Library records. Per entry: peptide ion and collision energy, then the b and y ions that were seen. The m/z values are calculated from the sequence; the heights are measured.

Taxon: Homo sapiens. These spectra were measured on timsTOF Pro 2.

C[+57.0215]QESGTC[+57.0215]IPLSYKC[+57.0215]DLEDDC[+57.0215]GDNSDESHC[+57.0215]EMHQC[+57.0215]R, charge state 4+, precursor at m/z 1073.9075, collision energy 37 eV
289.096 97 b_2+
335.150 70 y_2+
418.139 68 b_3+
505.171 43 b_4+
562.193 58 b_5+
663.240 34 b_6+
687.261 69 y_10++
731.308 89 y_5+
788.290 100 y_12++
860.350 25 y_6+
936.355 76 b_8+
956.916 55 b_16++
1011.351 36 y_16++
1020.381 37 y_7+
1021.437 40 b_17++
1078.950 38 b_18++
1126.378 55 y_18++
1136.464 64 b_19++
1146.492 48 b_10+
1157.440 92 y_8+
1190.900 47 y_19++
1216.479 41 b_20++
1244.472 46 y_9+
1247.442 41 y_20++
1384.970 36 y_22++
1396.587 45 b_12+

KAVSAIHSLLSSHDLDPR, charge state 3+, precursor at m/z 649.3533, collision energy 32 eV
272.172 100 y_2+
299.208 12 b_3+
354.214 28 b_7++
386.240 10 b_4+
397.730 13 b_8++
454.272 10 b_9++
457.277 10 b_5+
463.720 22 y_8++
510.814 21 b_10++
520.262 7 y_9++
554.330 8 b_11++
570.361 29 b_6+
597.846 8 b_12++
615.310 22 y_5+
666.375 11 b_13++
688.849 10 y_12++
707.420 18 b_7+
723.889 16 b_14++
745.392 18 y_13++
752.369 7 y_6+
780.431 12 b_15++
780.910 11 y_14++
794.452 11 b_8+
824.426 15 y_15++
837.944 85 b_16++
839.401 10 y_7+
873.960 13 y_16++
907.536 8 b_9+
909.479 19 y_17++
926.433 16 y_8+
1020.620 9 b_10+
1039.517 12 y_9+
1107.652 5 b_11+
1152.601 7 y_10+
1194.684 9 b_12+
1239.633 7 y_11+
1376.692 6 y_12+

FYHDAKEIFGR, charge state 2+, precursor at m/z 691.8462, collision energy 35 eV
379.209 26 y_3+
448.198 41 b_3+
492.293 52 y_4+
563.225 40 b_4+
621.336 100 y_5+
634.262 40 b_5+
749.430 44 y_6+
762.357 29 b_6+
820.468 66 y_7+
935.495 32 y_8+
1072.553 23 y_9+

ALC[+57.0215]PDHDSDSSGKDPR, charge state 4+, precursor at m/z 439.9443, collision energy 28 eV
272.172 100 y_2+
286.661 38 y_5++
387.199 38 y_3+
572.315 11 y_5+
593.227 28 b_11++
600.766 46 y_11++
658.279 38 y_12++
659.347 42 y_6+
746.379 27 y_7+
861.406 33 y_8+
948.438 14 y_9+
1063.465 14 y_10+

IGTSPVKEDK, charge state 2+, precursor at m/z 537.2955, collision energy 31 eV
262.140 19 y_2+
359.193 13 b_4+
391.182 34 y_3+
519.277 15 y_4+
618.346 23 y_5+
715.398 100 y_6+
802.430 32 y_7+
812.451 11 b_8+
903.478 24 y_8+
927.478 11 b_9+
960.500 48 y_9+

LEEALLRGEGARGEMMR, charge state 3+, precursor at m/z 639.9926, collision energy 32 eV
243.134 77 b_2+
372.177 54 b_3+
437.200 35 y_3+
443.214 100 b_4+
454.215 69 y_8++
518.737 54 y_9++
547.247 70 y_10++
556.298 27 b_5+
566.242 72 y_4+
623.264 24 y_5+
625.298 46 y_11++
648.357 57 b_12++
669.382 71 b_6+
738.382 47 y_13++
741.389 52 b_14++
773.901 67 y_14++
806.909 93 b_15++
825.483 61 b_7+
838.422 96 y_15++
872.429 78 b_16++
882.504 46 b_8+
1011.547 54 b_9+
1068.568 38 b_10+
1093.488 20 y_10+

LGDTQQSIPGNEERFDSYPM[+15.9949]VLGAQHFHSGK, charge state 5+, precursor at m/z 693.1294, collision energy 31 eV
291.166 40 y_3+
356.680 56 y_6++
428.225 33 y_4+
484.738 81 y_9++
515.246 29 b_5+
541.281 66 y_10++
575.294 36 y_5+
590.815 99 y_11++
643.305 77 b_6+
664.332 48 y_12++
712.353 27 y_6+
712.859 75 y_13++
730.337 100 b_7+
763.366 32 b_14++
794.390 59 y_14++
837.906 67 y_15++
840.411 29 y_7+
843.421 62 b_8+
894.413 58 b_16++
895.420 73 y_16++
911.448 21 y_8+
940.473 61 b_9+
968.470 69 y_9+
1019.461 25 b_18++
1081.554 68 y_10+
1180.622 32 y_11+
1191.039 54 b_21++
1261.579 54 y_22++

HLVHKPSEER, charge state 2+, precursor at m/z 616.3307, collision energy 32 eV
251.150 28 b_2+
350.219 41 b_3+
487.278 42 b_4+
615.373 16 b_5+
617.289 73 y_5+
745.384 25 y_6+
882.443 40 y_7+
928.500 20 b_8+
981.511 100 y_8+
1057.542 27 b_9+
1094.595 35 y_9+

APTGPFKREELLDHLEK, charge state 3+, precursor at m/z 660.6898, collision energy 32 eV
270.145 29 b_3+
276.155 30 y_2+
389.239 40 y_3+
526.298 26 y_4+
571.287 51 b_6+
641.325 32 y_5+
670.372 32 b_12++
705.391 52 y_11++
727.886 100 b_13++
796.415 44 b_14++
827.452 63 y_13++
852.957 67 b_15++
855.962 80 y_14++
867.493 31 y_7+
906.486 40 y_15++
917.478 17 b_16++
955.013 36 y_16++
1409.775 30 y_11+

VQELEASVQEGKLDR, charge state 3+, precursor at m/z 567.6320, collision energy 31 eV
228.134 58 b_2+
357.177 7 b_3+
403.230 23 y_3+
470.261 52 b_4+
472.762 26 y_8++
516.278 42 y_9++
551.796 70 y_10++
588.346 30 y_5+
599.304 65 b_5+
616.318 64 y_11++
670.341 13 b_6+
672.859 78 y_12++
717.389 100 y_6+
737.381 42 y_13++
757.373 33 b_7+
801.410 53 y_14++
845.448 92 y_7+
944.516 46 y_8+
1031.548 23 y_9+
1102.585 38 y_10+
1231.628 28 y_11+

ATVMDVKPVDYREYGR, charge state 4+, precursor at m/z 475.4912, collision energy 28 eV
395.204 34 y_3+
422.209 100 y_6++
479.723 28 y_7++
524.246 29 y_4+
577.783 79 y_9++
641.831 34 y_10++
680.347 25 y_5+
691.365 31 y_11++
748.878 46 y_12++
814.398 56 y_13++
843.411 30 y_6+
958.438 34 y_7+
1154.559 19 y_9+

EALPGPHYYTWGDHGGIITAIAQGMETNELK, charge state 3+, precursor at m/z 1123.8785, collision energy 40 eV
503.282 9 y_4+
604.330 26 y_5+
702.357 19 b_7+
733.373 19 y_6+
812.863 30 b_14++
841.373 33 b_15++
864.413 19 y_7+
865.420 26 b_8+
921.435 8 y_8+
926.426 31 b_17++
941.988 29 y_18++
982.968 26 b_18++
999.502 17 y_19++
1028.484 10 b_9+
1033.492 25 b_19++
1049.493 10 y_9+
1069.010 41 b_20++
1120.530 41 y_10+
1125.553 100 b_21++
1129.531 12 b_10+
1161.071 31 b_22++
1225.100 23 b_23++
1233.614 28 y_11+
1518.783 11 y_14+

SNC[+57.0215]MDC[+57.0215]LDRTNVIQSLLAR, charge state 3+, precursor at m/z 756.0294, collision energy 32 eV
246.156 42 y_2+
359.240 27 y_3+
362.113 39 b_3+
450.287 33 y_8++
472.324 35 y_4+
493.153 22 b_4+
507.309 41 y_9++
559.356 52 y_5+
576.715 42 b_9++
608.180 21 b_5+
627.239 24 b_10++
635.883 35 y_11++
684.260 5 b_11++
687.415 100 y_6+
693.397 44 y_12++
733.795 23 b_12++
749.939 47 y_13++
790.337 35 b_13++
800.499 27 y_7+
829.954 57 y_14++
854.366 36 b_14++
887.467 40 y_15++
897.882 25 b_15++
899.567 24 y_8+
952.988 54 y_16++
954.424 56 b_16++
1013.610 28 y_9+
1033.003 42 y_17++
1253.471 5 b_10+

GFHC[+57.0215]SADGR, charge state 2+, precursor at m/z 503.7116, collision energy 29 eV
232.140 50 y_2+
342.156 18 b_3+
347.167 23 y_3+
418.204 25 y_4+
502.187 20 b_4+
505.237 100 y_5+
589.219 13 b_5+
665.267 84 y_6+
775.283 12 b_7+
802.326 19 y_7+